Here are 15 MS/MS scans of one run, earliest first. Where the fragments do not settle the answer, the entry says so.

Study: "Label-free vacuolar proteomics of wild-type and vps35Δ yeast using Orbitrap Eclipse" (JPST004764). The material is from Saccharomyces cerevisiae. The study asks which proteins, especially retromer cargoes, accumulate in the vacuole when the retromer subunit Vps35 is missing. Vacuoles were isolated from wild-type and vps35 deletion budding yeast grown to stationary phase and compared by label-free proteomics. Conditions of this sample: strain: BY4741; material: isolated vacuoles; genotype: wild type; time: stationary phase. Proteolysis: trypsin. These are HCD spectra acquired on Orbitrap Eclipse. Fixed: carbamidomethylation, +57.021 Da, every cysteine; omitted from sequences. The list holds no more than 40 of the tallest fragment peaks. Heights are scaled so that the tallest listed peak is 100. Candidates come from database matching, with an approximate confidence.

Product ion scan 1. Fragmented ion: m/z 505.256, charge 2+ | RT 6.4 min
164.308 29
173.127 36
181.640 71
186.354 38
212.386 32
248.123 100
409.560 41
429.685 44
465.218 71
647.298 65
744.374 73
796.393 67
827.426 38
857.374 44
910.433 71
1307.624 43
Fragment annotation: y2 = 248.123 | b8-H2O = 744.374 | b5 = 465.218 | y9 = 910.433 | y8 = 796.393
Call: VNGGHPVTTQ
Match confidence: 90%

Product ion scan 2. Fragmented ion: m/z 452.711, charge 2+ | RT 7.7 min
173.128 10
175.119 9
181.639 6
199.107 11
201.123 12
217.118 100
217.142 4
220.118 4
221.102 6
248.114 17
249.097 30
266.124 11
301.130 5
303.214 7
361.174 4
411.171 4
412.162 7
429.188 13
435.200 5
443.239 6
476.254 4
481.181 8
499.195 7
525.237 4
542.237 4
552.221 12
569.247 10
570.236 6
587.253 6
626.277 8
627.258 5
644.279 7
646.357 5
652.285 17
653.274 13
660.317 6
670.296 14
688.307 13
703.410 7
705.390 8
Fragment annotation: y2 = 217.118 | b2-NH3 = 249.097 | b2-H2O = 248.114 | b6-H2O = 670.296 | b6 = 688.307 | b3 = 429.188 | b2 = 266.124 | y2-H2O = 199.107 | b5-H2O = 569.247 | b3-NH3 = 412.162 | b4-NH3 = 499.195 | b5 = 587.253 | internal HY = 301.130
Call: QHYSATPT
Match confidence: 95%

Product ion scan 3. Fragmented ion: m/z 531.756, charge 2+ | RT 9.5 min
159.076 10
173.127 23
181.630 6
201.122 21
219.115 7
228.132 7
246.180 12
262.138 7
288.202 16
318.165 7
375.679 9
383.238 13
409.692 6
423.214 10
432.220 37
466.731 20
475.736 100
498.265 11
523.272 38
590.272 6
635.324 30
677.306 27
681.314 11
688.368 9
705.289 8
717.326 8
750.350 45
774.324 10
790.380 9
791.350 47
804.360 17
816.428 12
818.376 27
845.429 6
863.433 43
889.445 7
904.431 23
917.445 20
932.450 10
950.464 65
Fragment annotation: y7 = 791.350 | y6 = 677.306 | y8 = 904.431 | b2 = 159.076 | y7-NH3 = 774.324 | y2 = 262.138 | y5 = 590.272
Call: SALNSDNVDK
Match confidence: 99%

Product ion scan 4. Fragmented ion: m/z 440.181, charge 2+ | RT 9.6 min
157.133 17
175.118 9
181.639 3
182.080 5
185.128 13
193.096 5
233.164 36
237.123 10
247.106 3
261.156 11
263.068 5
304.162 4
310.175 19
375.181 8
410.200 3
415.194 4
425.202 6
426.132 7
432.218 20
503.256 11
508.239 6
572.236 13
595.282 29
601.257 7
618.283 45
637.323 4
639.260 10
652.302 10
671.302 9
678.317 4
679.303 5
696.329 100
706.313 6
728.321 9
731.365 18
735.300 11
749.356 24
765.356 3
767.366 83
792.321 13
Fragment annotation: y2 = 310.175 | y4 = 572.236 | y6 = 792.321 | y5 = 735.300 | y5-CH4SO = 671.302 | y6-CH4SO = 728.321 | y4-CH4SO = 508.239 | y3 = 425.202
Call: SGYM[Oxidation]DYK
Match confidence: 90%

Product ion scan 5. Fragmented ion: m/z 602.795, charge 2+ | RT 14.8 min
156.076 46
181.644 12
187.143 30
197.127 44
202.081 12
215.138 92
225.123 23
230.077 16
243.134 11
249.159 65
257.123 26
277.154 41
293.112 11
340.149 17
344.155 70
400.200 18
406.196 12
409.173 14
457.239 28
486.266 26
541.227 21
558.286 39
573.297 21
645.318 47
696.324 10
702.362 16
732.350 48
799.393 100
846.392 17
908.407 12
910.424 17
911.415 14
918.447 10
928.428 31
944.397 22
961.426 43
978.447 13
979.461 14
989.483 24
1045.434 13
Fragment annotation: y7 = 799.393 | a2 = 249.159 | b2 = 277.154 | y8 = 928.428 | y4 = 486.266 | y5 = 573.297 | y7^2+ = 400.200 | y8-H2O = 910.424 | y8-NH3 = 911.415 | b3 = 406.196
Call: IYEPESPNQK
Match confidence: 75%

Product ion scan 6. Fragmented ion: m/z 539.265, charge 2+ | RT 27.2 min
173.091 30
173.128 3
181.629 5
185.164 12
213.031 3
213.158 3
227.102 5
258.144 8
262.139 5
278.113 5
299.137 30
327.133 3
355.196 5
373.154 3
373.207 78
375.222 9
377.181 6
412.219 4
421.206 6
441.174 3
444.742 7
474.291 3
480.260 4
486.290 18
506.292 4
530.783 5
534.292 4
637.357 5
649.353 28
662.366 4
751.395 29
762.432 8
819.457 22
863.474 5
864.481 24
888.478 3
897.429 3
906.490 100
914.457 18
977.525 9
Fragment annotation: a2 = 299.137 | y6 = 751.395 | y7 = 914.457 | y3 = 375.222 | internal NYV = 377.181 | y5 = 637.357 | y2 = 262.139 | b3 = 441.174 | y4 = 474.291 | y7-NH3 = 897.429 | b2 = 327.133
Call: YYNYVIDK
Match confidence: 99%

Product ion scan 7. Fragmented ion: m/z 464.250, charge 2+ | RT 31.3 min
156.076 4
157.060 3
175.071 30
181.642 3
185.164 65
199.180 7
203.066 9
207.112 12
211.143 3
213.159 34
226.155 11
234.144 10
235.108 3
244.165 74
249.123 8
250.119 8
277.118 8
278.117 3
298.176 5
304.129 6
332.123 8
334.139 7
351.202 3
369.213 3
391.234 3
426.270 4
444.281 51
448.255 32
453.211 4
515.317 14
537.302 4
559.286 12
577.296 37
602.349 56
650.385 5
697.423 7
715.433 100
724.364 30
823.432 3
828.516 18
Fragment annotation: no ion series assigned
Call: no reliable match

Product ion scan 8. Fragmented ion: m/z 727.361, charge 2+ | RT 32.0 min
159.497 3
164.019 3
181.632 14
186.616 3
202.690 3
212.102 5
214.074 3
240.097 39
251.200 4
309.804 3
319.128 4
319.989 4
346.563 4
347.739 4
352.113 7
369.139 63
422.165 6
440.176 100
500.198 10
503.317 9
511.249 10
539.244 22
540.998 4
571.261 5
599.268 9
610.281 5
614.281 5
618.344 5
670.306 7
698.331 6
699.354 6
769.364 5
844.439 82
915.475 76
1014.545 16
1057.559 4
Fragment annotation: no ion series assigned
Call: unassigned

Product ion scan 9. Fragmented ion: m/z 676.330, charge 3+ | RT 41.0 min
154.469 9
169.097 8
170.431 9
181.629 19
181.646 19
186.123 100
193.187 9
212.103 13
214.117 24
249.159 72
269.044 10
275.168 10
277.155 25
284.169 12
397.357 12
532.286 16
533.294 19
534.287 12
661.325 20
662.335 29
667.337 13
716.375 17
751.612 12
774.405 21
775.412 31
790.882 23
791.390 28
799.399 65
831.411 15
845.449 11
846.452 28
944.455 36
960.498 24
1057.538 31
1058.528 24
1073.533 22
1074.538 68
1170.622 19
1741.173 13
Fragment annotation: a2 = 186.123 | y14^2+ = 799.399 | y8 = 944.455 | y9 = 1057.538 | y14-NH3^2+ 13C = 791.390 | b2 = 214.117 | y14-NH3^2+ = 790.882 | y10 = 1170.622 | y6 = 716.375 | y2 = 284.169
Call: NVSEPNSELLNNFADVHK
Match confidence: 90%

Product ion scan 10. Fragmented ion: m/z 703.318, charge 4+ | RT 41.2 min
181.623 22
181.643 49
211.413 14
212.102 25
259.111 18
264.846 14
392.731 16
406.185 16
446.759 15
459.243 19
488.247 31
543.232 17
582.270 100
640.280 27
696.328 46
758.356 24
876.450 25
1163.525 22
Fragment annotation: y10^2+ = 582.270 | y12^2+ = 696.328 | internal PNYL = 488.247 | internal NP = 212.102 | y6 = 758.356 | y10 = 1163.525 | y3 = 459.243 | internal PGNH = 406.185
Call: SNPNDFQEPNYLLDPGNHPSDHFR
Match confidence: 60%

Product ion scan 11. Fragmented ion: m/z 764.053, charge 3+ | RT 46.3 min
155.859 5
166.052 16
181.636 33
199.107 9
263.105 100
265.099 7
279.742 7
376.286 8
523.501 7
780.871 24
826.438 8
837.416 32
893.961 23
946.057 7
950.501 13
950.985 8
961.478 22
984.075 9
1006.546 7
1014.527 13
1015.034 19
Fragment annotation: y2 = 263.105 | b15^2+ = 837.416 | b14^2+ = 780.871 | b16^2+ = 893.961 | b8 = 961.478 | b18^2+ 13C = 1015.034 | y1 = 166.052 | b17^2+ = 950.501 | b18^2+ = 1014.527 | y2-CH4SO = 199.107
Call: HNRPEVEVPNTSAELLLQPM[Oxidation]
Match confidence: 90%

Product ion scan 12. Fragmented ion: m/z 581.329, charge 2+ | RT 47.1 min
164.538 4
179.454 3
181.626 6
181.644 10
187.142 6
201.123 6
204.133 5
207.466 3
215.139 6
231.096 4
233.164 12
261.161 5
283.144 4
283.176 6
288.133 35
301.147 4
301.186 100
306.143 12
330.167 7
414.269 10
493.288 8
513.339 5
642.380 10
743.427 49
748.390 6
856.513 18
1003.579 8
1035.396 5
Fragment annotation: y3 = 301.186 | y7 = 743.427 | b3-H2O = 288.133 | y8 = 856.513 | internal FL-CO = 233.164 | b3 = 306.143 | y6 = 642.380 | y4 = 414.269 | y9-H2O^2+ = 493.288 | y9 = 1003.579 | internal TEV = 330.167 | internal LT-CO = 187.142 | internal LT = 215.139 | b7 = 748.390 | y3-H2O = 283.176 | y2 = 204.133 | y5 = 513.339 | internal FL = 261.161 | internal TE = 231.096
Call: ASFLTEVIPGK
Match confidence: 99%

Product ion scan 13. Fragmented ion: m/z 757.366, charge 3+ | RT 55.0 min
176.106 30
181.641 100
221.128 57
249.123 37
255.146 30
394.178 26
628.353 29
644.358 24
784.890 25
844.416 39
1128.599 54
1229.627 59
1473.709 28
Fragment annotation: y11 = 1229.627 | a2 = 221.128 | y10 = 1128.599 | y7 = 844.416 | b2 = 249.123 | b3-H2O = 394.178 | y14-NH3^2+ = 784.890 | y5 = 644.358
Call: FTYASDLGWTGVQAEFNHVK
Match confidence: 90%

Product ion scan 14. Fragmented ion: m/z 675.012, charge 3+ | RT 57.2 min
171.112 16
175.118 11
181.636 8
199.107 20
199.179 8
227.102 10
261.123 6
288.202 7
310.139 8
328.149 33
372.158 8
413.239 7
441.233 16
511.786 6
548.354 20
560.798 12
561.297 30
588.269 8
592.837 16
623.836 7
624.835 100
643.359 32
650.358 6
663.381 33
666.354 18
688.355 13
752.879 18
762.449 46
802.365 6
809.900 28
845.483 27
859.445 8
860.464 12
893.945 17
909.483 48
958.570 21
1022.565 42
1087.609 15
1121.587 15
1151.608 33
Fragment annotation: b14^2+ = 809.900 | b13^2+ = 752.879 | b16-H2O^2+ = 893.945 | b12^2+ = 688.355 | b11^2+ = 623.836 | b6 = 650.358
Call: ASIHQILQHFAEENVSIS
Match confidence: 90%

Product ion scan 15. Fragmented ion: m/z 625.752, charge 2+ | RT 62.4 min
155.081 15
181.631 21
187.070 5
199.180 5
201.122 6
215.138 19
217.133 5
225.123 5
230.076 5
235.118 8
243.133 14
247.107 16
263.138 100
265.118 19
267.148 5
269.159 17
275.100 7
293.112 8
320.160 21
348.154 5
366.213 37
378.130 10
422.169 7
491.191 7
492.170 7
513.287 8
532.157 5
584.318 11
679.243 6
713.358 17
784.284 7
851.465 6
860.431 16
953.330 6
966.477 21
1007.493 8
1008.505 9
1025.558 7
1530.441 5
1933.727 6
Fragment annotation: y2 = 263.138 | y3 = 320.160 | a2 = 265.118 | internal FDD = 378.130 | b2 = 293.112 | b6 = 784.284 | internal FDDN = 492.170 | b3-H2O = 422.169 | b2-H2O = 275.100
Call: EYFDDNFGPF
Match confidence: 80%